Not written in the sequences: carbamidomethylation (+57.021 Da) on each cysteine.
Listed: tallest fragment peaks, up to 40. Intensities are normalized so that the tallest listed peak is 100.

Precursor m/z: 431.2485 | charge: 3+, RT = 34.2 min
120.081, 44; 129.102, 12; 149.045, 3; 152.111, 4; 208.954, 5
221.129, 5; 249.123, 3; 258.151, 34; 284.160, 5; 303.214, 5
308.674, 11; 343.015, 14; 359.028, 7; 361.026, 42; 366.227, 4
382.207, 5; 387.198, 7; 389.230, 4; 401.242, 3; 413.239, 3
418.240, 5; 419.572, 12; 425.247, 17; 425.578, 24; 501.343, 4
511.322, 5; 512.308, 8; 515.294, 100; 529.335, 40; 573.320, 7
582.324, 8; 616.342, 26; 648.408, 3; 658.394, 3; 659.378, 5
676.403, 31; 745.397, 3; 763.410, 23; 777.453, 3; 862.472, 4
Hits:
* KSTIVFTPDRK | 0.99
PTMs: none
Precursor error: -4.6 ppm
Bonds covered: 8 of 10
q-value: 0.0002
Annotation:
  515.294 y4
  120.081 F immonium
  529.335 b5
  258.151 y4^2+
  676.403 b6
  616.342 y5
  425.578 prec-NH3^3+
  763.410 y6
  425.247 prec-H2O^3+
  129.102 y1-H2O
  308.674 y5^2+
  582.324 y10^2+
  512.308 b5-NH3
  573.320 b10^2+
  511.322 b5-H2O
  418.240 y3
  221.129 internal FT-CO
  303.214 y2
  382.207 y6^2+
  659.378 b6-NH3
  862.472 y7
  152.111 y2^2+
  389.230 b7^2+
  501.343 a5
  413.239 b4-NH3
  648.408 a6
  745.397 y6-H2O
  658.394 b6-H2O
  249.123 internal FT
  777.453 b7
  401.242 internal STIV

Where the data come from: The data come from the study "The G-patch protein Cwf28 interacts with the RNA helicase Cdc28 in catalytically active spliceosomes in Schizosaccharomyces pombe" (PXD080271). Material from Schizosaccharomyces pombe was analysed. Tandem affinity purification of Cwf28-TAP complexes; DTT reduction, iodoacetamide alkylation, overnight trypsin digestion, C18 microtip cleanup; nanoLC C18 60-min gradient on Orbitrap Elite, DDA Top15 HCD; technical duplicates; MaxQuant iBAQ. The protease here was trypsin. MS/MS on LTQ Orbitrap Elite, fragmentation by HCD.